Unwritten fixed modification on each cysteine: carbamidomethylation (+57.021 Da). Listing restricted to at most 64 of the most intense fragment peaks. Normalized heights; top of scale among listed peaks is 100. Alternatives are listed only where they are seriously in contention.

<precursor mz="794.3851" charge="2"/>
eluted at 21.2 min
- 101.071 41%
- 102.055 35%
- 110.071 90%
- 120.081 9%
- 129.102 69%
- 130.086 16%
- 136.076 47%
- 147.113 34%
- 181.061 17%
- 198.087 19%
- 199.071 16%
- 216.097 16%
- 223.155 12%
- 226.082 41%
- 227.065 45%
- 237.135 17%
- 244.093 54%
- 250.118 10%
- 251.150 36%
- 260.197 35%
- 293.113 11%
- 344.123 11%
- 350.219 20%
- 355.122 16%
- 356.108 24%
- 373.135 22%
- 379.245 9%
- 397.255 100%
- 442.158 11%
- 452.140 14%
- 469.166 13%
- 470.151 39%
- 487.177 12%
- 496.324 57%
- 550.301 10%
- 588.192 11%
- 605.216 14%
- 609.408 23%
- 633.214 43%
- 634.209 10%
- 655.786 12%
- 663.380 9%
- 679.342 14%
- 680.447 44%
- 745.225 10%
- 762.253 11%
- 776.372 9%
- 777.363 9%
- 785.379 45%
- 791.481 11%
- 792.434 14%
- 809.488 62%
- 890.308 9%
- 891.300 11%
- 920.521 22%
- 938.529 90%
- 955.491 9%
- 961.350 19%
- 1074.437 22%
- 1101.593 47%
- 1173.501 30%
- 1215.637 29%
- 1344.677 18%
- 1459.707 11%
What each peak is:
y3 397.255
immonium H 110.071
y8 938.529
y1-H2O 129.102
y7 809.488
y4 496.324
b2 244.093
immonium Y 136.076
y9 1101.593
b2-NH3 227.065
precursor-H2O(2+) 785.379
y6 680.447
b5-NH3 633.214
a1 101.071
b2-H2O 226.082
b4-NH3 470.151
HL internal 251.150
immonium E 102.055
y2 260.197
y1 147.113
b10-H2O 1173.501
y10 1215.637
b3-NH3 356.108
y5 609.408
b3 373.135
b9-H2O 1074.437
y8-H2O 920.521
IVH internal 350.219
b8-H2O 961.350
y11 1344.677
VH internal 237.135
a2 216.097
b3-H2O 355.122
y1-NH3 130.086
b4-H2O 469.166
HL-CO internal 223.155
b11-H2O(2+) 655.786
b4 487.177
b6-NH3 762.253
y12 1459.707
YE internal 293.113
y7-H2O 791.481
b7-NH3 891.300
b7-H2O 890.308
y3-H2O 379.245
Peptide candidates:
* QDENYEEAIVHLK, probability 99%
Chemical formula: C69H106N18O25 | Monoisotopic mass: 1586.7577 Da | Precursor mass error: -1.3 ppm | Intensity explained: 87% | Observed mass: 1586.756 Da | Residues the ladder does not order: none

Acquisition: The proteins were cleaved with trypsin. Data were collected on Orbitrap Exploris 480.